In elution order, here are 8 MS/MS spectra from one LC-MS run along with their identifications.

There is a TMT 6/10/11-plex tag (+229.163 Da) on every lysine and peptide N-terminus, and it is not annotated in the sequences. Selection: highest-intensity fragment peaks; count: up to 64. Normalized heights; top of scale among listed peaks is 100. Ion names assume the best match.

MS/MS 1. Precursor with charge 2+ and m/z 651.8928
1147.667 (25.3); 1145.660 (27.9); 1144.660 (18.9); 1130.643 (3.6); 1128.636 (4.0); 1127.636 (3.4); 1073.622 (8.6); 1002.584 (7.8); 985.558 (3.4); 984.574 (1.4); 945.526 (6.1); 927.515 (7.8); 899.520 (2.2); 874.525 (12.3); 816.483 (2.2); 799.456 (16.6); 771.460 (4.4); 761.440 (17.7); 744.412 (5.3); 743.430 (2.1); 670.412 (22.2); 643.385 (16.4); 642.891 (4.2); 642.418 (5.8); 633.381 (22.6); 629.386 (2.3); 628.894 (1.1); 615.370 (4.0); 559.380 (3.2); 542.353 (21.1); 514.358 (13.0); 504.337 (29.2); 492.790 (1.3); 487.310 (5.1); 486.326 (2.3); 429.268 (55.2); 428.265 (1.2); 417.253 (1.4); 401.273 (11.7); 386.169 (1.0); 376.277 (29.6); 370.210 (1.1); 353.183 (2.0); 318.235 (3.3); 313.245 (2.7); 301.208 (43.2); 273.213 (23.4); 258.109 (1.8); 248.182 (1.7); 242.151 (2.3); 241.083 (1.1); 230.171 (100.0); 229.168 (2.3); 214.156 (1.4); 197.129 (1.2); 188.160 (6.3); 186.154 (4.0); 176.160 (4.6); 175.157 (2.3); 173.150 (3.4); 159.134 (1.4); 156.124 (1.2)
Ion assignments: y1 376.277, y2 504.337, y3 633.381, y4 761.440, y5 874.525, y6 1002.584, b1 301.208, b2 429.268, b3 542.353, b4 670.412, b5 799.456, b6 927.515, y2-H2O 486.326, y2-NH3 487.310, y3-H2O 615.370, y4-H2O 743.430, y4-NH3 744.412, y6-H2O 984.574, y6-NH3 985.558, y6-H2O++ 492.790, a1 273.213, a2 401.273, a3 514.358, a4 642.418, a5 771.460, a6 899.520, precursor-H2O++ 642.891, precursor-NH3++ 643.385, internal-QL-CO 214.156, internal-QL 242.151, internal-QE 258.109, internal-QLQ 370.210, internal-QEQ 386.169, intact tag 230.171
Peptide call: AQLQEQK (prob. 99%)
Formula: C51[13C]8H101N13[15N]2O17
Bond coverage: 6 of 6
Precursor neutral mass: 1301.771 Da

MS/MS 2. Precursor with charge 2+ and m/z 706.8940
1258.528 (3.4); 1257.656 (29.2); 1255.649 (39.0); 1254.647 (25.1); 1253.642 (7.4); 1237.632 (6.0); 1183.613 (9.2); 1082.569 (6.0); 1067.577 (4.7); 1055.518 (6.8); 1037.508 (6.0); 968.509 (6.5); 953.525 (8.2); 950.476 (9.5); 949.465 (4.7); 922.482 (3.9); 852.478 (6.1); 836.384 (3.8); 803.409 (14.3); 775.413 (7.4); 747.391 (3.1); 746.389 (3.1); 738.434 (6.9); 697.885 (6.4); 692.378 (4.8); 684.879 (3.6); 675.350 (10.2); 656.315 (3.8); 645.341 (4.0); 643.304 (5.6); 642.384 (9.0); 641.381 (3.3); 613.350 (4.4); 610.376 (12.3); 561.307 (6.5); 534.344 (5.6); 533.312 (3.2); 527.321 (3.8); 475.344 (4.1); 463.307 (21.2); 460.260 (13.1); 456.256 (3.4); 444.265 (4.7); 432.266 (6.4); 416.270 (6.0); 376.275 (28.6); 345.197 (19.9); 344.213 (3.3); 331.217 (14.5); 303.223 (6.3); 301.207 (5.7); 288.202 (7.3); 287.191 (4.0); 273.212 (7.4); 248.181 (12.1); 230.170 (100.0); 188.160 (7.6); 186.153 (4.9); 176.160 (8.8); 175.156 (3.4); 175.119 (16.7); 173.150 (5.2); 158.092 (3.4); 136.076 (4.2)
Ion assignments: y1 376.275, y2 463.307, y3 610.376, y4 738.434, y5 852.478, y6 953.525, y7 1082.569, b1 331.217, b2 460.260, b3 561.307, b4 675.350, b5 803.409, b6 950.476, b7 1037.508, a1 303.223, a2 432.266, a3 533.312, a5 775.413, a6 922.482, precursor-H2O++ 697.885, intact tag 230.170
Peptide call: TETNQFSK (prob. 99%)
Formula: C56[13C]8H103N13[15N]2O20
Bond coverage: 7 of 7
Precursor neutral mass: 1411.773 Da

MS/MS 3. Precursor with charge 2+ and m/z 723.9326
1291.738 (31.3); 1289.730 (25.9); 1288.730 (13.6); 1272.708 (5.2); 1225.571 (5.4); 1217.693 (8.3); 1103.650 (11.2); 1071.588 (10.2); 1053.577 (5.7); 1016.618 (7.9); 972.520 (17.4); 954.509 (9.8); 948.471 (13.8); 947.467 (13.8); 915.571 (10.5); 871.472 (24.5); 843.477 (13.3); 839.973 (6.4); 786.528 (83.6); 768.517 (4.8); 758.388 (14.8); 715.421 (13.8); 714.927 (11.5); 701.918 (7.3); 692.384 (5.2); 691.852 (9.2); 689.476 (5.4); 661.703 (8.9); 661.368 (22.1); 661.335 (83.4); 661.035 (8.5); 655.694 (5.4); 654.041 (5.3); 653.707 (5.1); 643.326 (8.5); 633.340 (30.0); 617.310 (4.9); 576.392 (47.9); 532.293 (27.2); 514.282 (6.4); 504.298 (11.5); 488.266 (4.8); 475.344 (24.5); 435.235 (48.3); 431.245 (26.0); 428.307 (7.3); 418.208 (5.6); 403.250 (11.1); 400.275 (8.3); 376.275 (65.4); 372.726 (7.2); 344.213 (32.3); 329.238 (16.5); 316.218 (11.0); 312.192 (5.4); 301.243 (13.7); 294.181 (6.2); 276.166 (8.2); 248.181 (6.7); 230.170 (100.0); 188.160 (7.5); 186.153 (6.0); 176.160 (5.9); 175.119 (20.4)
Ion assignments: y1 376.275, y2 475.344, y3 576.392, y4 689.476, y5 786.528, y6 915.571, y7 1016.618, y8 1103.650, b1 344.213, b2 431.245, b3 532.293, b4 661.335, b5 758.388, b6 871.472, b7 972.520, b8 1071.588, y5-H2O 768.517, b3-H2O 514.282, b4-H2O 643.326, b7-H2O 954.509, b8-H2O 1053.577, a1 316.218, a2 403.250, a3 504.298, a4 633.340, a6 843.477, precursor-H2O++ 714.927, precursor-NH3++ 715.421, internal-PIT-H2O 294.181, internal-PIT 312.192, intact tag 230.170
Peptide call: NSTEPITVK (prob. 99%)
Formula: C58[13C]8H113N13[15N]2O20
Bond coverage: 8 of 8
Precursor neutral mass: 1445.851 Da

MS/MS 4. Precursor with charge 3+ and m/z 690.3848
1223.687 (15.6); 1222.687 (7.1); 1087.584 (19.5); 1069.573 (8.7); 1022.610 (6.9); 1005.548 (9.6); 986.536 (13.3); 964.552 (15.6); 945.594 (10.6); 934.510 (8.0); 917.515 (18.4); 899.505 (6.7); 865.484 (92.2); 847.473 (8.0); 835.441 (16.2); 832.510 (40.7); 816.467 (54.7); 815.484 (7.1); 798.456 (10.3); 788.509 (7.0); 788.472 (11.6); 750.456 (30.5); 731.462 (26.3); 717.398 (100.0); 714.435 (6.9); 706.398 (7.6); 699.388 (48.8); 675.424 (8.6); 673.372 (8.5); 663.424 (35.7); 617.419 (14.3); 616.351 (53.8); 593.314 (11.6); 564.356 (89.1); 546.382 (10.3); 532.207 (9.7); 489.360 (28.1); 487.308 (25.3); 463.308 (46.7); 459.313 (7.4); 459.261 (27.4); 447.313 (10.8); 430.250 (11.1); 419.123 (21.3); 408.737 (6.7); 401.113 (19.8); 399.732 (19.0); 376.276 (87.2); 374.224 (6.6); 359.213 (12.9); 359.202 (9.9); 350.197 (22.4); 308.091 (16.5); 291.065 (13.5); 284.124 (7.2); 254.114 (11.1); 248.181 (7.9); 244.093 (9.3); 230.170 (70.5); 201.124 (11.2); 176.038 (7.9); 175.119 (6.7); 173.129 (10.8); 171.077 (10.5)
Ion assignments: y1 376.276, y2 463.308, y3 564.356, y4 663.424, y5 750.456, y6 865.484, y7 964.552, b2 374.224, b3 487.308, b4 616.351, b5 717.398, b6 816.467, b7 917.515, y6-H2O 847.473, b5-H2O 699.388, b6-H2O 798.456, b7-H2O 899.505, b8-H2O 986.536, b9-H2O 1087.584, a3 459.313, a6 788.472, internal-TV-CO 173.129, internal-TV 201.124, intact tag 230.170
Peptide call: SGIETVTSTVDSVTSK (prob. 99%)
Formula: C82[13C]8H155N19[15N]2O33
Bond coverage: 13 of 15
Precursor neutral mass: 2068.133 Da

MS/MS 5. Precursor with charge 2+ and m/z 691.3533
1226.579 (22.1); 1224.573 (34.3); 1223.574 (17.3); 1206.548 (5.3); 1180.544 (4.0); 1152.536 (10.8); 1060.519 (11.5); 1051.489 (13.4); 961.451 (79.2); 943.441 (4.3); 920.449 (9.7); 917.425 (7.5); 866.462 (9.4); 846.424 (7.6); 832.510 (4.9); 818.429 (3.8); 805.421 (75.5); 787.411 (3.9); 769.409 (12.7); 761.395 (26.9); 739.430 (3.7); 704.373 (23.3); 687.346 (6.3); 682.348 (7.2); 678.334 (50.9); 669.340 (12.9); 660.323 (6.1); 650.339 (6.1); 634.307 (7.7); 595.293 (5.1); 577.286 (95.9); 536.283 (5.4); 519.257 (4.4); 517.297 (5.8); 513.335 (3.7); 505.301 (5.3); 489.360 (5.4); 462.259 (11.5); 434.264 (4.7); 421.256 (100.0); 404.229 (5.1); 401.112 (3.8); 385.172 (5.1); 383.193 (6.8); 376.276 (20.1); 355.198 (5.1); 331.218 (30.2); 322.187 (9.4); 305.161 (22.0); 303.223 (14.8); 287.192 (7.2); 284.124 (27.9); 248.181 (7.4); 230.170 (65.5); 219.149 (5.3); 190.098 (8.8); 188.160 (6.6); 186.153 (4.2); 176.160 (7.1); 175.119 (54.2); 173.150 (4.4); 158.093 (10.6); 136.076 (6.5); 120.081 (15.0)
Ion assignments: y1 175.119, y2 322.187, y3 421.256, y4 536.283, y6 704.373, y7 805.421, y8 920.449, y9 1051.489, b1 331.218, b2 462.259, b3 577.286, b4 678.334, b6 846.424, b7 961.451, b8 1060.519, y1-NH3 158.093, y2-NH3 305.161, y3-NH3 404.229, y4-NH3 519.257, y6-NH3 687.346, y7-H2O 787.411, b4-H2O 660.323, b7-H2O 943.441, a1 303.223, a2 434.264, a4 650.339, a6 818.429, precursor-H2O++ 682.348, internal-PAD 284.124, internal-PADV 383.193, internal-DTPA 385.172, F immonium 120.081, intact tag 230.170
Peptide call: TMDTPADVFR (prob. 99%)
Formula: C57[13C]4H97N14[15N]O19S
Bond coverage: 8 of 9
Precursor neutral mass: 1380.692 Da

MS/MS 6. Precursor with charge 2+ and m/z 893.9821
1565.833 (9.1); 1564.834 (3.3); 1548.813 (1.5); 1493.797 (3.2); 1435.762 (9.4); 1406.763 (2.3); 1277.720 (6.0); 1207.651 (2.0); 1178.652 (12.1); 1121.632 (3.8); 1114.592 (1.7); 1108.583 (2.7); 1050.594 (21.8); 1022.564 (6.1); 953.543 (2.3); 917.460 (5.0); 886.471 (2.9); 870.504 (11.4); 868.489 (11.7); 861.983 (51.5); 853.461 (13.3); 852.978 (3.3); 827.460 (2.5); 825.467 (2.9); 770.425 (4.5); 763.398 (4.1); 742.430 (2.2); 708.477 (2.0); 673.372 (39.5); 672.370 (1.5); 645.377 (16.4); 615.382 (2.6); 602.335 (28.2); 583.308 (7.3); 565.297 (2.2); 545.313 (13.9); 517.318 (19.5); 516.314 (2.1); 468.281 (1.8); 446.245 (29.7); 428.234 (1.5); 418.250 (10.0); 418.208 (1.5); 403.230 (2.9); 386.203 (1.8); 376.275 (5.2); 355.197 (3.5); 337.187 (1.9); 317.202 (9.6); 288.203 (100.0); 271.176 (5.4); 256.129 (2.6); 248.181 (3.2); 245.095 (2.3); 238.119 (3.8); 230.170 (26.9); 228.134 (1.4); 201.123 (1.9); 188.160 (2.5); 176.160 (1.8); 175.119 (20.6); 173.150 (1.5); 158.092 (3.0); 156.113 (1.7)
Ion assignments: y1 175.119, y2 288.203, y3 403.230, y4 516.314, y5 615.382, y8 870.504, y10 1114.592, b1 317.202, b2 446.245, b3 545.313, b4 602.335, b5 673.372, b6 770.425, b7 917.460, y1-NH3 158.092, y2-NH3 271.176, y3-NH3 386.203, y9-CH4SO 953.543, y10-CH4SO 1050.594, y11-CH4SO 1121.632, y12-CH4SO 1178.652, y13-CH4SO 1277.720, y14-CH4SO 1406.763, b2-H2O 428.234, b7-CH4SO 853.461, b10-CH4SO 1108.583, b11-CH4SO 1207.651, b13-CH4SO 1435.762, a2 418.250, a3 517.318, a5 645.377, a6 742.430, precursor-CH4SO++ 861.983, internal-TV 201.123, internal-VGA 228.134, internal-PGT-H2O 238.119, internal-PM(ox) 245.095, internal-PGT 256.129, internal-PGTV 355.197, internal-PGTVI 468.281, internal-PGTVID 583.308, intact tag 230.170
Peptide call: SEVGAPM(ox)PGTVIDIR (prob. 99%)
Formula: C74[13C]4H132N19[15N]O25S
Bond coverage: 12 of 14
Precursor neutral mass: 1785.950 Da

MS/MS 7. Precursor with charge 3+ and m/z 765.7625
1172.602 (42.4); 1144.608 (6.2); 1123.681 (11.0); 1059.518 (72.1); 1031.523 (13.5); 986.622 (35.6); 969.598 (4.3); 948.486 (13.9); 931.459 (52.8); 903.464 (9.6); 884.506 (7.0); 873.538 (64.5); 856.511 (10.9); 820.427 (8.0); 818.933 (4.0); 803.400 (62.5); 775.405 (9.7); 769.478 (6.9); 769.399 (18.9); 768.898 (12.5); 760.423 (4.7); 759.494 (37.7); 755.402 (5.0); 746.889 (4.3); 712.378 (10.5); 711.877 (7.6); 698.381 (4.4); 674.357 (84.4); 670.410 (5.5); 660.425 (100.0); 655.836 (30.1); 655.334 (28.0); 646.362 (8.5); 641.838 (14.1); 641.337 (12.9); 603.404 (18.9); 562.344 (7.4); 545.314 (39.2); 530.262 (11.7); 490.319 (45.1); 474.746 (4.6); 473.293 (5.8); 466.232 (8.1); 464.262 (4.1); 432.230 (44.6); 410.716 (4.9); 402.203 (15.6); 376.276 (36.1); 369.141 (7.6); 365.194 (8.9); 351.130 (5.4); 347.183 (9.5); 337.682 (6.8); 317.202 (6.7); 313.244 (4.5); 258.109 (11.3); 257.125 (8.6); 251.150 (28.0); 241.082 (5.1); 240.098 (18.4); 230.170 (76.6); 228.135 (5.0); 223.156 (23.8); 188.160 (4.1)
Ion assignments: y1 376.276, y2 490.319, y3 603.404, y4 660.425, y5 759.494, y6 873.538, y7 986.622, y8 1123.681, y8++ 562.344, b1 317.202, b2 432.230, b3 545.314, b4 674.357, b5 803.400, b6 931.459, b7 1059.518, b8 1172.602, b9++ 655.334, b10++ 711.877, b11++ 768.898, y2-NH3 473.293, y6-NH3 856.511, y7-NH3 969.598, a4 646.362, a5 775.405, a6 903.464, a7 1031.523, a8 1144.608, internal-LH-CO 223.156, internal-LN 228.135, internal-EQ-H2O 240.098, internal-LH 251.150, internal-QQ 257.125, internal-EQ 258.109, internal-HLN 365.194, internal-HLNV 464.262, intact tag 230.170, b9++ 13C 655.836, b10++ 13C 712.378, b11++ 13C 769.399
Peptide call: SDLEEQQLHLNVGLNK (prob. 99%)
Formula: C94[13C]8H169N25[15N]2O32
Bond coverage: 15 of 15
Precursor neutral mass: 2294.266 Da

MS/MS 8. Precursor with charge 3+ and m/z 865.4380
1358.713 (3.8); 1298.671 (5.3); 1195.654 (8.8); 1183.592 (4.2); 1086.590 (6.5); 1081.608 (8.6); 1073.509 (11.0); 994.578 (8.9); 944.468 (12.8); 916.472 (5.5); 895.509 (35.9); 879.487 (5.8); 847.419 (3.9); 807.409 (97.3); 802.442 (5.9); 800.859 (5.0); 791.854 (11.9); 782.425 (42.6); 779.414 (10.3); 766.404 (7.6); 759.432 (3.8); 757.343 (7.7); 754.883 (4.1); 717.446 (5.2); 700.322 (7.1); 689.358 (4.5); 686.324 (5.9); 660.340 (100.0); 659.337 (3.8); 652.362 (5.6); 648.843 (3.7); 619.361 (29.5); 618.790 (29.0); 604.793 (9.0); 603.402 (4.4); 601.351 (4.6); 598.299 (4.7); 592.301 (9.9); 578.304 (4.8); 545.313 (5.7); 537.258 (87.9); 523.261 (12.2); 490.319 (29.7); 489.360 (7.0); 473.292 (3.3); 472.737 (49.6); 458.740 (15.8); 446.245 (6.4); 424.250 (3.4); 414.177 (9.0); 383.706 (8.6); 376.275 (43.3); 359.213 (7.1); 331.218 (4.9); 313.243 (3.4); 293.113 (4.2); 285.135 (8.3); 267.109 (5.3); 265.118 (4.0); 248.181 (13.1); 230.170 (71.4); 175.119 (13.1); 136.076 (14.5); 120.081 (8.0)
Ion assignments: y1 376.275, y2 490.319, y3 619.361, y4 782.425, y5 895.509, y6 994.578, y7 1081.608, y8 1195.654, y9 1358.713, b1 359.213, b2 446.245, b3 545.313, b4 660.340, b5 807.409, b6 944.468, b6++ 472.737, b7 1073.509, b7++ 537.258, b8++ 618.790, b9++ 700.322, b10++ 757.343, b11++ 800.859, y2-NH3 473.292, y3-H2O 601.351, b11-H2O++ 791.854, a1 331.218, a5 779.414, a6 916.472, internal-EY-CO 265.118, internal-HE 267.109, internal-FH 285.135, internal-EY 293.113, internal-FHE 414.177, F immonium 120.081, Y immonium 136.076, intact tag 230.170
Peptide call: ESVDFHEYYNSVLYENK (prob. 90%)
Formula: C113[13C]8H174N24[15N]2O37
Bond coverage: 16 of 16
Precursor neutral mass: 2593.292 Da

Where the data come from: This one is from Drosophila melanogaster. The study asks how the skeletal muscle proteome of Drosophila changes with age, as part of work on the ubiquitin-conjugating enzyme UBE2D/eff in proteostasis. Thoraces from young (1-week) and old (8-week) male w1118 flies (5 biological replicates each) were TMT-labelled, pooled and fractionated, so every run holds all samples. The proteins were cleaved with trypsin. Recorded with HCD fragmentation (instrument: Orbitrap Fusion).